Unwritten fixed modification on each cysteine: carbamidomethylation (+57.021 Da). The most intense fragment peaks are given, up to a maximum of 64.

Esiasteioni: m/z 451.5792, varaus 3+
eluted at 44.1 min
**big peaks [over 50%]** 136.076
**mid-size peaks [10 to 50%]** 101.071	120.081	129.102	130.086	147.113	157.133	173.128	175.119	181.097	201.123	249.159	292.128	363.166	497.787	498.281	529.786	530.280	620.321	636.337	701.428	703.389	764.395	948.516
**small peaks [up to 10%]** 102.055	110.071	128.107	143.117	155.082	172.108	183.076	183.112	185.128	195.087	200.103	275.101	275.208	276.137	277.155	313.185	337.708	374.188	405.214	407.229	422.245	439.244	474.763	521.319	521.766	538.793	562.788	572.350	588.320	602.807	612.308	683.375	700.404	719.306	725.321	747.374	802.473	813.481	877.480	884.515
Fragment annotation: 147.113 y1 +K, 275.208 y2 +K, 422.245 y3 +M[Oxidation], 636.337 y5 +DV, 764.395 y6 +Q, 877.480 y7 +L, 439.244 y7(2+), 948.516 y8 +A, 474.763 y8(2+), 538.793 y9(2+) +Q, 620.321 y10(2+) +Y, 277.155 b2 +IY, 405.214 b3 +Q, 129.102 y1-H2O, 130.086 y1-NH3, 747.374 y6-NH3, 374.188 y6-NH3(2+), 813.481 y7-CH4SO, 884.515 y8-CH4SO, 529.786 y9-H2O(2+), 530.280 y9-NH3(2+), 249.159 a2, 157.133 internal AL-CO, 172.108 internal QA-CO, 185.128 internal AL, 200.103 internal QA, 276.137 internal M[Oxidation]K, 292.128 internal YQ, 313.185 internal QAL, 363.166 internal YQA, 101.071 imm(Q), 136.076 imm(Y)
Rank 1: IYQALQDVM[Oxidation]KK - confident
Formula: C60H101N15O18S; Matched intensity: 64%; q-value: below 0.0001; Taxon: Marchantia polymorpha

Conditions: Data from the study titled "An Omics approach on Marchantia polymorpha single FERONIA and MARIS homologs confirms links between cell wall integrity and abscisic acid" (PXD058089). The sample under study is from Marchantia polymorpha. Conditions of this sample: run type: fraction series; material: thallus with rhizoids; pooled conditions: Tak-1, Tak-2, Mpfer-1, Mpmri-1; extract: strong cation exchange fractionation; fraction: SCX fraction 8. The digesting enzyme was trypsin. Run on Q Exactive Plus, fragmented with HCD.